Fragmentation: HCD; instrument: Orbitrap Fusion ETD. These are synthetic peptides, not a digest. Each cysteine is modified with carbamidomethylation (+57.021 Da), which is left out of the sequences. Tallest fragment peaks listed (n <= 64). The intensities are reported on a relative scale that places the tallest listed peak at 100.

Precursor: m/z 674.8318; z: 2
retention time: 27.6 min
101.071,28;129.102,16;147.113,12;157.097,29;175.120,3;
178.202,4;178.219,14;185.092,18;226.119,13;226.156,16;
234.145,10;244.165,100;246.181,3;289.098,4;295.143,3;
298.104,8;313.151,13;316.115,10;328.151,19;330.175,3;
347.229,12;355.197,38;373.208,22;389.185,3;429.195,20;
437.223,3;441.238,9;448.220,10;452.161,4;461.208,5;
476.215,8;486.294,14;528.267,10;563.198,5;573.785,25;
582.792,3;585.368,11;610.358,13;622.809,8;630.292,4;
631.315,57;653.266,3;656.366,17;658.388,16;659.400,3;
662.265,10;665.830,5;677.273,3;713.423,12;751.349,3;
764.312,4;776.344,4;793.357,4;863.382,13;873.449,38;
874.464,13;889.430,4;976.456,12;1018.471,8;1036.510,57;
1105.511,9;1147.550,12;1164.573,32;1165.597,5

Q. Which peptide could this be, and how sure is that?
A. SPQYCQVIEPK (99%)

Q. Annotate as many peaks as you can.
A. 101.071 is immonium Q | 129.102 is y1-H2O | 147.113 is y1 | 157.097 is a2 | 185.092 is b2 | 226.119 is int PQ | 226.156 is y2-H2O | 244.165 is y2 | 289.098 is int CQ | 295.143 is b3-H2O | 313.151 is b3 | 355.197 is y3-H2O | 373.208 is y3 | 389.185 is int PQY | 437.223 is y7++ | 448.220 is a4 | 452.161 is int QYC | 476.215 is b4 | 486.294 is y4 | 573.785 is y9-H2O++ | 582.792 is y9++ | 585.368 is y5 | 622.809 is y10-NH3++ | 631.315 is y10++ | 665.830 is p-H2O++ | 677.273 is int PQYCQ | 713.423 is y6 | 764.312 is b6 | 776.344 is int PQYCQV | 863.382 is b7 | 873.449 is y7 | 976.456 is b8 | 1036.510 is y8 | 1105.511 is b9 | 1147.550 is y9-NH3 | 1164.573 is y9